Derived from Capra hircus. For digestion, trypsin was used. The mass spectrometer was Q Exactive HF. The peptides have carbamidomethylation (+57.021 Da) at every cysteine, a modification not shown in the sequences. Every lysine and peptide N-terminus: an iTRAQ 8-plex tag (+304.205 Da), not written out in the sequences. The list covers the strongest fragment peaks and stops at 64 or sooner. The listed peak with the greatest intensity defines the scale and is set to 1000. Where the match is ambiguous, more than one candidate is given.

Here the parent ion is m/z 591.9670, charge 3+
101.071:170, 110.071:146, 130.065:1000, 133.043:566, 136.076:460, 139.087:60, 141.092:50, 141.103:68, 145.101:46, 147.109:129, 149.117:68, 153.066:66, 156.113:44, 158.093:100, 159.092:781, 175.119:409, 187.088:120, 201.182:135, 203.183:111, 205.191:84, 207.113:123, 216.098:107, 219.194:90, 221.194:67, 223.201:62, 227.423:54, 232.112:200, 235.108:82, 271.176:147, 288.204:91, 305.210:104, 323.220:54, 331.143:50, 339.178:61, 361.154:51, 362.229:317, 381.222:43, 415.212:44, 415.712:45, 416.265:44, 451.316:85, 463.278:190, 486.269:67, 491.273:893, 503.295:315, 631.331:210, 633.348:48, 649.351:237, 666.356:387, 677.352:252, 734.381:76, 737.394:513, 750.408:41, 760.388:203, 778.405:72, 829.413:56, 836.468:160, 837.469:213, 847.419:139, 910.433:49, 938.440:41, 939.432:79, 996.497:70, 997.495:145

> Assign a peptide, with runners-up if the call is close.
1) GEWTCVAYSQLR - 99%

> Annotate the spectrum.
101.07	immonium Q
133.04	immonium C(cam)
136.08	immonium Y
158.09	y_1-NH3
159.09	immonium W
175.12	y_1
207.11	internal-AY-CO
216.10	internal-SQ
235.11	internal-AY
271.18	y_2-NH3
288.20	y_2
305.21	whole tag
331.14	internal-CVA
361.15	internal-TCV
362.23	b_1
416.27	y_3
463.28	a_2
486.27	y_4-NH3
491.27	b_2
503.30	y_4
649.35	a_3
666.36	y_5
677.35	b_3
737.39	y_6
750.41	a_4
760.39	b_4-H2O
778.41	b_4
836.47	y_7
938.44	b_5
996.50	y_8

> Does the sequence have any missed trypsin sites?
The peptide contains none.

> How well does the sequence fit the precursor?
The calculated value is m/z 591.9680, and the resulting error is -1.7 ppm.

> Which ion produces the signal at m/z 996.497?
Identity of m/z 996.497: y_8 - the last 8 residues (CVAYSQLR), charge 1+.